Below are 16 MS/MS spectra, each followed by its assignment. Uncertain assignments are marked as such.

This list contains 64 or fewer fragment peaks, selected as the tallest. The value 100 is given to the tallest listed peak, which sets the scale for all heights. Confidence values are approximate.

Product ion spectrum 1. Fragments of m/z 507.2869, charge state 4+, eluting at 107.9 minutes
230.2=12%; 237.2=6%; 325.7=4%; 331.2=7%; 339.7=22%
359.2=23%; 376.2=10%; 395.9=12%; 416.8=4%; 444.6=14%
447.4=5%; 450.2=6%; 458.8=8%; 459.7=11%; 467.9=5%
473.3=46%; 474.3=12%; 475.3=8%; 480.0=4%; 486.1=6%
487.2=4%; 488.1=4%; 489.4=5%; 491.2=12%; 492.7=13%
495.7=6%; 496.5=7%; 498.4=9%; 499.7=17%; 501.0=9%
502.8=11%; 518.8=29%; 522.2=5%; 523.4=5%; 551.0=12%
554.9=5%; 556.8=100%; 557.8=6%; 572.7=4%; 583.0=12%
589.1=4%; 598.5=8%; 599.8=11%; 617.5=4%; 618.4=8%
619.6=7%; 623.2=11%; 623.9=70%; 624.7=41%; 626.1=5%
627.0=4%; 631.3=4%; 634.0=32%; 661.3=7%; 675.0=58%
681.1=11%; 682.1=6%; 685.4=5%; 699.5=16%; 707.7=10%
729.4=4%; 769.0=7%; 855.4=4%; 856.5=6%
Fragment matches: 376.2 y1 | 473.3 y2 | 459.7 y6++ | 583.0 y8++ | 675.0 y10++ | 556.8 y12+++ | 359.2 b1 | 522.2 b2 | 339.7 b3++ | 554.9 b7++ | 598.5 b8++ | 634.0 b9++ | 699.5 b10++ | 518.8 b11+++ | 661.3 b3-NH3 | 331.2 a1 | 474.3 y2 iso1
First choice: (tmt)-EYRPSFVSAMRPK(tmt), probability 99%
Backbone bonds with an ion: 10 of 12
Observed mass: 2025.118 Da
Peptide ends: one end was not made by the enzyme

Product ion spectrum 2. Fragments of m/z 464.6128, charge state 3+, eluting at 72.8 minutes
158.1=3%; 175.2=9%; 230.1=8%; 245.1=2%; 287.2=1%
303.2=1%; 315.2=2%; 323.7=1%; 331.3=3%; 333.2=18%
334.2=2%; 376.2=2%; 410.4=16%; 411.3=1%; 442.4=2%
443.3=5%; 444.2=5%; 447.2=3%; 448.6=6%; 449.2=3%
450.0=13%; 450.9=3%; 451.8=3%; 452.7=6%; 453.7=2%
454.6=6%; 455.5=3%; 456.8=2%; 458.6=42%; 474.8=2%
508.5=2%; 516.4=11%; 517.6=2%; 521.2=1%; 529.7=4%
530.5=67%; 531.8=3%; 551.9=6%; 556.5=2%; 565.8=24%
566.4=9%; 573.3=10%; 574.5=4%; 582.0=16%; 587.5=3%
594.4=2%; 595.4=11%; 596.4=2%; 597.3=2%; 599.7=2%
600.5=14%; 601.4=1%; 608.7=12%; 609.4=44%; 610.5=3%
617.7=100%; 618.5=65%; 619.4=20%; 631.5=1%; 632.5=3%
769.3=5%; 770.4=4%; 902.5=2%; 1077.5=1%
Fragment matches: 175.2 y1 | 333.2 y3 | 410.4 y5++ | 474.8 y6++ | 331.3 b1 | 573.3 b3 | 530.5 b5++ | 565.8 b6++ | 609.4 b7++ | 245.1 y2-NH3 | 600.5 b7-H2O++ | 458.6 precursor-H2O+++ | 574.5 b3 iso1
First choice: (tmt)-TLEK(tmt)EASR, probability 99%
Backbone bonds with an ion: 6 of 7
Species: Rattus norvegicus
Observed mass: 1390.817 Da
Peptide ends: one end was not made by the enzyme

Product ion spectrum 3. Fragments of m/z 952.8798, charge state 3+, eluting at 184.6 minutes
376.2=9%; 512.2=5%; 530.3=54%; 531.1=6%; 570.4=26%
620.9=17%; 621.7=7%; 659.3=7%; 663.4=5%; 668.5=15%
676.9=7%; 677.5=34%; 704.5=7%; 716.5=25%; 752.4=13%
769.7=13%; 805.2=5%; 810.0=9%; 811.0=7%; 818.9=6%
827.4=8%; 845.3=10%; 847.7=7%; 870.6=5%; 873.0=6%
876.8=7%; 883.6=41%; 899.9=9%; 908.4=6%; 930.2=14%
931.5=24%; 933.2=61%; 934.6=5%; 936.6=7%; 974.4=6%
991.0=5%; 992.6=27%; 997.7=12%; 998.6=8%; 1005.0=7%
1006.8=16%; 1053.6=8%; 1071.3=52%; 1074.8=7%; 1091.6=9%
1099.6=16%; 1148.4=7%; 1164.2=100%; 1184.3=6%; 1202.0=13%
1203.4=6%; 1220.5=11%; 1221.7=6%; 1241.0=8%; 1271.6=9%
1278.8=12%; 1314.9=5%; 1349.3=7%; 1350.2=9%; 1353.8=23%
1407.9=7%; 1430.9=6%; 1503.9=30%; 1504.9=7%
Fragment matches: 376.2 y1 | 530.3 y3 | 659.3 y4 | 716.5 y5 | 845.3 y6 | 992.6 y7 | 1091.6 y8 | 1220.5 y9 | 1503.9 y12 | 752.4 y12++ | 1278.8 y20++ | 570.4 b7++ | 620.9 b8++ | 1353.8 b9 | 677.5 b9++ | 769.7 b11++ | 818.9 b12++ | 883.6 b13++ | 933.2 b14++ | 1006.8 b15++ | 1071.3 b16++ | 1099.6 b17++ | 1164.2 b18++ | 512.2 y3-H2O | 827.4 y6-H2O | 974.4 y7-H2O | 936.6 y16-H2O++ | 810.0 b12-H2O++ | 997.7 b15-H2O++ | 1241.0 b20++ or b8 | 1221.7 y9 iso1 | 1504.9 y12 iso1
First choice: (tmt)-APIK(tmt)VGDTIPSVEVFEGEPGK(tmt), probability 99%
Backbone bonds with an ion: 13 of 20
Species: Rattus norvegicus
Observed mass: 2855.618 Da
Peptide ends: one end was not made by the enzyme

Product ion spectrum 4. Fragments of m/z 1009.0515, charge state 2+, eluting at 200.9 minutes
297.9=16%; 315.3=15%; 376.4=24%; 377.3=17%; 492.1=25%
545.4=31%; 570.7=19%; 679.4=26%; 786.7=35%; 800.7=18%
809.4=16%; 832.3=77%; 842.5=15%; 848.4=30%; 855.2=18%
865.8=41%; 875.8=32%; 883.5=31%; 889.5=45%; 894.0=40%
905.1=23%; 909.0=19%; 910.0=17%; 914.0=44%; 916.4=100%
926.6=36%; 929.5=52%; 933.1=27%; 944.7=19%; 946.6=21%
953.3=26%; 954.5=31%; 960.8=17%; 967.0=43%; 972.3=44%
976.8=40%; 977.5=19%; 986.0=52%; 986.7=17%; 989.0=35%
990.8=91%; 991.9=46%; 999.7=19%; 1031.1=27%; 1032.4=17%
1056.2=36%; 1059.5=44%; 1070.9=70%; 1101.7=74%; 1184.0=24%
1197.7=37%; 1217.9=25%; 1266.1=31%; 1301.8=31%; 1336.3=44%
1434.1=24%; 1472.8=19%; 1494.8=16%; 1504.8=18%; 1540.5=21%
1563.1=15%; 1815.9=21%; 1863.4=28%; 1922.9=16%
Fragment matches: 545.4 y5 | 916.4 y8 | 1504.8 y14 | 800.7 b6 | 986.7 b8 | 1101.7 b9 | 1472.8 b12 | 894.0 b15++ | 315.3 a1
First choice: (tmt)-ILGADTSVDLEETGRVL, probability 60%
Observed mass: 2016.088 Da

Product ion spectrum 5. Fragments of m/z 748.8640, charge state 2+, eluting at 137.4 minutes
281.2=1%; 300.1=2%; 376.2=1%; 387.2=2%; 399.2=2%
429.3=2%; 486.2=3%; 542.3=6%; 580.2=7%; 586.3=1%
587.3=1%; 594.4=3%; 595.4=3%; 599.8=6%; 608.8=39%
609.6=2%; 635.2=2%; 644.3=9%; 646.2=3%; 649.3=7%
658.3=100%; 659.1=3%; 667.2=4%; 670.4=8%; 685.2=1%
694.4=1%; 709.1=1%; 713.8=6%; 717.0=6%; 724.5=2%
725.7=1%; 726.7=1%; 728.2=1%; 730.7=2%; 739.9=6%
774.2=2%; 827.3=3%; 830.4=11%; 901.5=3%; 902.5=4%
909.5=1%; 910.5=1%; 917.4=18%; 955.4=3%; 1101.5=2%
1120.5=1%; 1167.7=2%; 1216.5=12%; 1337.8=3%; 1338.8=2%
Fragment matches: 580.2 y5 | 667.2 y6 | 827.3 y7 | 955.4 y8 | 429.3 b3 | 542.3 b4 | 670.4 b5 | 830.4 b6 | 917.4 b7 | 1101.5 b9 | 1216.5 b10 | 649.3 y6-H2O | 739.9 precursor-H2O++
First choice: (tmt)-AGALQC(cam)SPSDVY, probability 99%
Backbone bonds with an ion: 7 of 11
Observed mass: 1495.713 Da
Peptide ends: one end was not made by the enzyme

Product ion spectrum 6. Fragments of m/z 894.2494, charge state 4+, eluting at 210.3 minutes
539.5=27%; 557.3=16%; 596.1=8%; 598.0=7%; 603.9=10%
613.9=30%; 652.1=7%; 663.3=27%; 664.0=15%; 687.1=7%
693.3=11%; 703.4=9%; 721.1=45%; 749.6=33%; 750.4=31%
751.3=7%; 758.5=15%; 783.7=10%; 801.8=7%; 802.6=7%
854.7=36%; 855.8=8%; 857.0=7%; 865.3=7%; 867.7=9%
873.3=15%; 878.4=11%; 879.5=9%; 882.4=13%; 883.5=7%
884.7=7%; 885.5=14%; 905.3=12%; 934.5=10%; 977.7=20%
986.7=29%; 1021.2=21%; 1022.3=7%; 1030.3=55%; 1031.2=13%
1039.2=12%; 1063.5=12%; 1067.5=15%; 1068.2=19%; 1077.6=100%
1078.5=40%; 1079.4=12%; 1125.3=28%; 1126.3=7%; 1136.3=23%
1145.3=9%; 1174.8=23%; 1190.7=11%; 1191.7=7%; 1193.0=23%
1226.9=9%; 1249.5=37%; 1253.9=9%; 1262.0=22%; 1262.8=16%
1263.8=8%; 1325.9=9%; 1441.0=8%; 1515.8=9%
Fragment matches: 693.3 y6 | 1077.6 y10 | 539.5 y10++ | 1190.7 y11 | 1515.8 y14 | 758.5 y14++ | 801.8 y15++ | 1039.2 y19++ | 1067.5 y20++ | 1125.3 y21++ | 1174.8 y22++ | 783.7 y22+++ | 557.3 b6++ | 1226.9 b7 | 613.9 b7++ | 1325.9 b8 | 663.3 b8++ | 1441.0 b9 | 721.1 b9++ | 749.6 b10++ | 854.7 b12++ | 905.3 b13++ | 986.7 b14++ | 1030.3 b15++ | 1136.3 b17++ | 1193.0 b18++ | 1249.5 b19++ | 977.7 b14-H2O++ | 1021.2 b15-H2O++ | 1078.5 y10 iso1 | 1191.7 y11 iso1
First choice: (tmt)-K(tmt)ADIINIVN(deam)GPITYSPDILPMVGPHQGVR, probability 98%
Backbone bonds with an ion: 13 of 28
Species: Rattus norvegicus
Observed mass: 3572.968 Da

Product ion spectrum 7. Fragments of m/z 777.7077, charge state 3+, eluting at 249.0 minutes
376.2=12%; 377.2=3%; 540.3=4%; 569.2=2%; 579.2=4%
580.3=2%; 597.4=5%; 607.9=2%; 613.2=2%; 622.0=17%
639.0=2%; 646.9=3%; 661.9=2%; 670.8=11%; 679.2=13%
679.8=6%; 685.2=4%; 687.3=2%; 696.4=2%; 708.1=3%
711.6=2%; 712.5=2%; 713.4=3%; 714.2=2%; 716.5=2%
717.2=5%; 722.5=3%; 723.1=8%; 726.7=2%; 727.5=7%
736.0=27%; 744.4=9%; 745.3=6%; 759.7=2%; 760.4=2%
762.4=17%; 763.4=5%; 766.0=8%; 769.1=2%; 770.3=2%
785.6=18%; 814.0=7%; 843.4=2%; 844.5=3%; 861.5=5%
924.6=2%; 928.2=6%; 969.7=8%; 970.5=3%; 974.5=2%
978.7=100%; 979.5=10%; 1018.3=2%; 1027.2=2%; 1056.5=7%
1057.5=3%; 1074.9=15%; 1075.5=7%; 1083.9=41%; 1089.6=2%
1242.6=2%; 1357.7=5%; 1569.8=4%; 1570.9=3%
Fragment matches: 376.2 y3 | 762.4 y7 | 861.5 y8 | 974.5 y9 | 1089.6 y10 | 540.3 b2 | 1056.5 b7 | 1242.6 b8 | 622.0 b8++ | 1357.7 b9 | 679.2 b9++ | 736.0 b10++ | 1569.8 b11 | 785.6 b11++ | 814.0 b12++ | 928.2 b14++ | 978.7 b15++ | 1083.9 b17++ | 744.4 y7-H2O | 844.5 y8-NH3 | 1074.9 b17-H2O++ | 670.8 b9-H2O++ or b9-NH3++ | 763.4 y7 iso1 | 1057.5 b7 iso1 | 1570.9 b11 iso1
First choice: (tmt)-FYTEDGNWDLVGNNTPIF, probability 90%
Backbone bonds with an ion: 10 of 17
Observed mass: 2330.101 Da
Peptide ends: one end was not made by the enzyme

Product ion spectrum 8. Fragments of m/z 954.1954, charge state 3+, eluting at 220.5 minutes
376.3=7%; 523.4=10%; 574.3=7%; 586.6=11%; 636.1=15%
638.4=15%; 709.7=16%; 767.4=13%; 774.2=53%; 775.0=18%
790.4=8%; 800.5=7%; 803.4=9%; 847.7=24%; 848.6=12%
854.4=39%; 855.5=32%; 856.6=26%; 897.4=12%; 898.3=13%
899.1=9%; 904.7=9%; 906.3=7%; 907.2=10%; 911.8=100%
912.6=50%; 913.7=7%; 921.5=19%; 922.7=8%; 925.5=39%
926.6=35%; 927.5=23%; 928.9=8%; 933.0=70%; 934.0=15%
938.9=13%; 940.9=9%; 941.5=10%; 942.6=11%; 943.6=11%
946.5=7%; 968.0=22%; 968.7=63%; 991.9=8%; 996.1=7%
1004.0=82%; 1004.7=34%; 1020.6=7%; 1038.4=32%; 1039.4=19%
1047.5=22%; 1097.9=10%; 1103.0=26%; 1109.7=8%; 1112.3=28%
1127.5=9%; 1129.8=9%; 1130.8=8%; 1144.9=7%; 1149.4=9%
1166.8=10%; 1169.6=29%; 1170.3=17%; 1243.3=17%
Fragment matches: 376.3 y1 | 523.4 y2 | 638.4 y3 | 767.4 y4 | 854.4 y5 | 925.5 y6 | 1038.4 y7 | 1166.8 y8 | 942.6 b4 | 586.6 b6++ | 636.1 b7++ | 709.7 b8++ | 774.2 b9++ | 847.7 b10++ | 911.8 b11++ | 968.0 b12++ | 1004.0 b13++ | 1047.5 b14++ | 1169.6 b16++ | 1020.6 y7-H2O | 1039.4 y7 iso1
First choice: (tmt)-IK(tmt)ELTQVFEFQLASEDM(ox)K(tmt) isolated at M+1, probability 85%; alternatively (tmt)-IK(tmt)ELTQ(deam)VFEFQLASEDM(ox)K(tmt), probability 10%
Backbone bonds with an ion: 13 of 17
Species: Rattus norvegicus
Observed mass: 2859.564 Da (M+1 peak)

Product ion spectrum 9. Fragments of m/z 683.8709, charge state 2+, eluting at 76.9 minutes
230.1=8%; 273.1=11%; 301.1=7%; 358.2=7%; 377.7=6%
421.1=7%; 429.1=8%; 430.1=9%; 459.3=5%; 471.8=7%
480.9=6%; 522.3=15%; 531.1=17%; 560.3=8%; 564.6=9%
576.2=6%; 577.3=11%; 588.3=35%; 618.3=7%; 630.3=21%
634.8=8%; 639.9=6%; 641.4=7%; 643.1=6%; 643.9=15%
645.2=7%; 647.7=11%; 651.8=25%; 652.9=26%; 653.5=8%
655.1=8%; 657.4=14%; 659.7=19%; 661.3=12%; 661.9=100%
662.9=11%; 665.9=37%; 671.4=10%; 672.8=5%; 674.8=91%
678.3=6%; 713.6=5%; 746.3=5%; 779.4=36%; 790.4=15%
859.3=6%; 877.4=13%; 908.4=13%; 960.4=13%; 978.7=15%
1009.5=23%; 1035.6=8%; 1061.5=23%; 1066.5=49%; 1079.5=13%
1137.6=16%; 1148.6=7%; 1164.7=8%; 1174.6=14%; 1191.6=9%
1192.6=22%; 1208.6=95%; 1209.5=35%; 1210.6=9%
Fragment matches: 577.3 y5 | 678.3 y6 | 779.4 y7 | 908.4 y8 | 1009.5 y9 | 1066.5 y10 | 301.1 b1 | 358.2 b2 | 459.3 b3 | 588.3 b4 | 790.4 b6 | 877.4 b7 | 1079.5 b9 | 1192.6 b10 | 671.4 b5-H2O | 859.3 b7-H2O | 1061.5 b9-H2O | 1174.6 b10-H2O | 273.1 a1 | 1164.7 a10 | 674.8 precursor-H2O++
First choice: (tmt)-AGTETTSTTLR, probability 99%
Backbone bonds with an ion: 9 of 10
Observed mass: 1365.727 Da
Peptide ends: one end was not made by the enzyme

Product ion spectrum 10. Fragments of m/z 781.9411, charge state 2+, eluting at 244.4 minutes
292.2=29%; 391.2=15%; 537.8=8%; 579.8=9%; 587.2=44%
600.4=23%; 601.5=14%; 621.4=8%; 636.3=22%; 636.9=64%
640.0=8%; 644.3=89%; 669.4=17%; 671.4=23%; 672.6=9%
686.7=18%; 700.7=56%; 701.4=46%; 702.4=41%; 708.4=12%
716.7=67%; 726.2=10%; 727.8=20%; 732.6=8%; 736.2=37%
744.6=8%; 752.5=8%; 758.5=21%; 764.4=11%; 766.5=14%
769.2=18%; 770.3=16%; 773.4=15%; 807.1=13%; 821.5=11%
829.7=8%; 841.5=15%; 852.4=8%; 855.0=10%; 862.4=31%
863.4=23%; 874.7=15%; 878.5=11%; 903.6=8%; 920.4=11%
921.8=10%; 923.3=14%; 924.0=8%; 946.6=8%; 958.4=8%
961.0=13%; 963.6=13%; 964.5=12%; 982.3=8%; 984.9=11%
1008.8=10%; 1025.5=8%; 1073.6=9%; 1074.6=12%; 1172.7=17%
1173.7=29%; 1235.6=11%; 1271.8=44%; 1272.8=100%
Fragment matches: 292.2 y2 | 391.2 y3 | 862.4 y7 | 963.6 y8 | 600.4 b4 | 701.4 b5 | 1073.6 b8 | 1172.7 b9 | 1271.8 b10
First choice: (tmt)-VTGLTPFQVVC(cam)L, probability 70%
Observed mass: 1561.868 Da

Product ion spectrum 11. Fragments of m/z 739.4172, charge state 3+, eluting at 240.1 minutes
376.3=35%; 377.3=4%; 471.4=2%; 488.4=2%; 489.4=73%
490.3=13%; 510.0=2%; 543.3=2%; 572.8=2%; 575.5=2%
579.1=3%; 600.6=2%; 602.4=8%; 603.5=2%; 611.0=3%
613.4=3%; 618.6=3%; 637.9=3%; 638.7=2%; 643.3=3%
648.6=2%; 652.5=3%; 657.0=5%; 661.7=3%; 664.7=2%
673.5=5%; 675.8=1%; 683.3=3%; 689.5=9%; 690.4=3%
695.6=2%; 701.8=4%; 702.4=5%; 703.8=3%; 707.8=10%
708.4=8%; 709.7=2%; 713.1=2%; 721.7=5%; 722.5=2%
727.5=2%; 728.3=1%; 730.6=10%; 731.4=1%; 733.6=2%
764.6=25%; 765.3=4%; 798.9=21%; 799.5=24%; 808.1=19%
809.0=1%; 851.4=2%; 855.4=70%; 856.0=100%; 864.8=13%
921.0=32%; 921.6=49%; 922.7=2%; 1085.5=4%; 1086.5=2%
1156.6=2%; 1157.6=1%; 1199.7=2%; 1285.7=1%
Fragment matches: 376.3 y1 | 489.4 y2 | 602.4 y3 | 689.5 y4 | 1085.5 b8 | 1156.6 b9 | 643.3 b10++ | 707.8 b11++ | 764.6 b12++ | 808.1 b13++ | 864.8 b14++ | 921.0 b15++ | 798.9 b13-H2O++ | 855.4 b14-H2O++ | 377.3 y1 iso1 | 490.3 y2 iso1 | 603.5 y3 iso1 | 690.4 y4 iso1 | 1086.5 b8 iso1 | 1157.6 b9 iso1
First choice: (tmt)-LLDDN(deam)GNIAEELSILK(tmt), probability 90%; alternatively (tmt)-LLDDNGN(deam)IAEELSILK(tmt), probability 5%
Backbone bonds with an ion: 8 of 15
Species: Rattus norvegicus
Observed mass: 2215.230 Da

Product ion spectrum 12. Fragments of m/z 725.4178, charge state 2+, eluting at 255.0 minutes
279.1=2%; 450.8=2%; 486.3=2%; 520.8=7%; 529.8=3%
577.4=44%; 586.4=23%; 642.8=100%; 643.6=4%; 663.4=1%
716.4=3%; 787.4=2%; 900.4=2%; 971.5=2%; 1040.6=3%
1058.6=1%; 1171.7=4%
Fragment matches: 279.1 y2 | 663.4 y6 | 787.4 b5 | 900.4 b6 | 971.5 b7 | 1058.6 b8 | 1171.7 b9 | 586.4 b9++ | 1040.6 b8-H2O | 716.4 precursor-H2O++
First choice: (tmt)-ALC(cam)NVIASLIF, probability 90%
Backbone bonds with an ion: 5 of 10
Observed mass: 1448.821 Da
Peptide ends: one end was not made by the enzyme

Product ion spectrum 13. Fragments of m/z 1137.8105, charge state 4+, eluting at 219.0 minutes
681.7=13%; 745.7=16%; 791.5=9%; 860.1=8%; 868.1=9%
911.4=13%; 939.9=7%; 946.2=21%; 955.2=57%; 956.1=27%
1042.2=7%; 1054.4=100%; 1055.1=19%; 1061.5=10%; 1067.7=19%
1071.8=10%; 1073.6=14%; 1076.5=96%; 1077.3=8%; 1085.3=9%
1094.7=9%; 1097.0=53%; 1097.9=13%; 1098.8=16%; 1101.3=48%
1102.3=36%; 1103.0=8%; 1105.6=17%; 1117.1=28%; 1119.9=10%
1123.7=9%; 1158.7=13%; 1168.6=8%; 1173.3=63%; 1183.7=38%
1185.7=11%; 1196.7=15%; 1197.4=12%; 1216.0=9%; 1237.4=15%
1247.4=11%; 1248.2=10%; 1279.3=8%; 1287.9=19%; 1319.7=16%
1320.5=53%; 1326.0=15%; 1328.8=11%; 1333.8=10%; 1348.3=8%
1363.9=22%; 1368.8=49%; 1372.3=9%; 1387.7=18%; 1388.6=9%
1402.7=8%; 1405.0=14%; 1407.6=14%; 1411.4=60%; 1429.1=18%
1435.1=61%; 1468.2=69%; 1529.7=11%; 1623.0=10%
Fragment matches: 1387.7 y14 | 1158.7 y20++ | 1320.5 y23++ | 1363.9 y24++ | 1407.6 y25++ | 1529.7 y27++ | 681.7 b10++ | 868.1 b13++ | 911.4 b14++ | 955.2 b15++ | 1173.3 b19++ | 1279.3 b21++ | 1328.8 b22++ | 1402.7 b23++ | 1054.4 b24+++ | 1216.0 b29+++ | 1368.8 b34+++ | 1411.4 b35+++ | 1435.1 b36+++ | 1388.6 y14 iso1
First choice: (tmt)-ADDTFEALRIEPFSSPPELPDVM(ox)K(tmt)PQDSGGSANEQAVQ isolated at M+1, probability 90%
Backbone bonds with an ion: 15 of 37
Observed mass: 4547.213 Da (M+1 peak)

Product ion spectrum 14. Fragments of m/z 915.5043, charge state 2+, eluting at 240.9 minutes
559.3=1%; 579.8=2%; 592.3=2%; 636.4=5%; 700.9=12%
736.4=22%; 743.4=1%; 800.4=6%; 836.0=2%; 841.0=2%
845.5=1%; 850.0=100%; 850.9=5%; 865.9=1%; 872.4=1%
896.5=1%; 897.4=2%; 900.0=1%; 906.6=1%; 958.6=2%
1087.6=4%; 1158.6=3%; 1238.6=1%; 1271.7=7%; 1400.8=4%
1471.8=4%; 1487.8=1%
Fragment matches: 559.3 y5 | 743.4 y7 | 845.5 b7 | 958.6 b8 | 1087.6 b9 | 1158.6 b10 | 1271.7 b11 | 1471.8 b13 | 700.9 b12++ or y14++
First choice: (tmt)-ISASGAELEALEAQVL, probability 90%
Backbone bonds with an ion: 6 of 15
Species: Rattus norvegicus
Observed mass: 1828.994 Da
Peptide ends: one end was not made by the enzyme

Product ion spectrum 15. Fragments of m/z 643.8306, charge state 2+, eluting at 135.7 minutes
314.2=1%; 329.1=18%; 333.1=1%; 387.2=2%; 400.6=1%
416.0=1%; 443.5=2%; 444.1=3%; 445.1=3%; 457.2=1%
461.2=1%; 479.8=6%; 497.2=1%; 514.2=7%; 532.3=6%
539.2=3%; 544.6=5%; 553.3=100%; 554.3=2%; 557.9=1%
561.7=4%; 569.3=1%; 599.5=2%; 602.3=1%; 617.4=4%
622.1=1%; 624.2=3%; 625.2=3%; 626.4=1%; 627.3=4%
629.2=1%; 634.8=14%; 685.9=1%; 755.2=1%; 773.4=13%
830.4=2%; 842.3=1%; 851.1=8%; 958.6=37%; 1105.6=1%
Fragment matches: 329.1 y2 | 457.2 y3 | 445.1 b2 | 532.3 b3 | 773.4 b5 | 830.4 b6 | 958.6 b7 | 1105.6 b8 | 624.2 y5-H2O | 625.2 y5-NH3 | 627.3 b4-H2O | 617.4 a4 | 634.8 precursor-H2O++ | 626.4 y5-NH3 iso1
First choice: (tmt)-SQSIQGQFY, probability 99%
Backbone bonds with an ion: 6 of 8
Observed mass: 1285.647 Da
Peptide ends: one end was not made by the enzyme

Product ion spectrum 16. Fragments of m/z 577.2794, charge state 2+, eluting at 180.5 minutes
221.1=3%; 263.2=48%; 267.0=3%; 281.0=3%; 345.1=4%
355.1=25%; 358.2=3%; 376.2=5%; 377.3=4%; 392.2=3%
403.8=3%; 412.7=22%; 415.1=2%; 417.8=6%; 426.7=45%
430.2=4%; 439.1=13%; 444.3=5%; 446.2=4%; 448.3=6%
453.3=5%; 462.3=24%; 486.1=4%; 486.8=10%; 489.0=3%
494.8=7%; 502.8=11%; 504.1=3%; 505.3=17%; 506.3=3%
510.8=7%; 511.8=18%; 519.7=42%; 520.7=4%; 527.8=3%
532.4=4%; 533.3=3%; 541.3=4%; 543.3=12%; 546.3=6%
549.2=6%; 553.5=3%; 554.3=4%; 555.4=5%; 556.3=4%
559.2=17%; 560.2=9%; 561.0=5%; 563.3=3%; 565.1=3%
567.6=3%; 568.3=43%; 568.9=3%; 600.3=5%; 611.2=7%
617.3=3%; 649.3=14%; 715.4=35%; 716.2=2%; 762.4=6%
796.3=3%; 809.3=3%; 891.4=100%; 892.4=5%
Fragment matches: 263.2 y2 | 392.2 y3 | 649.3 y5 | 796.3 y6 | 358.2 b1 | 505.3 b2 | 762.4 b4 | 891.4 b5 | 568.3 precursor-H2O++ | 506.3 b2 iso1 | 892.4 b5 iso1
First choice: (tmt)-QFPC(cam)EPF, probability 80%
Observed mass: 1152.544 Da

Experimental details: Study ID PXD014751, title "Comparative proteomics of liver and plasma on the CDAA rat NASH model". Sample origin: Rattus norvegicus. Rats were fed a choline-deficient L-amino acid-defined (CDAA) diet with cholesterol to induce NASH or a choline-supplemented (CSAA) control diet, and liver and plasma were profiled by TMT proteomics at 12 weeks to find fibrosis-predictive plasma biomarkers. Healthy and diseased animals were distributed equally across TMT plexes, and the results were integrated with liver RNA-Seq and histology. Experimental condition: strain: Han Wistar (RjHan:WI); time: 12 weeks on diet; diet: CDAA and CSAA animals mixed in one TMT plex. Proteolysis: trypsin. These are CID spectra acquired on Orbitrap Fusion Lumos. Expect fragment mass errors of up to 0.5 m/z.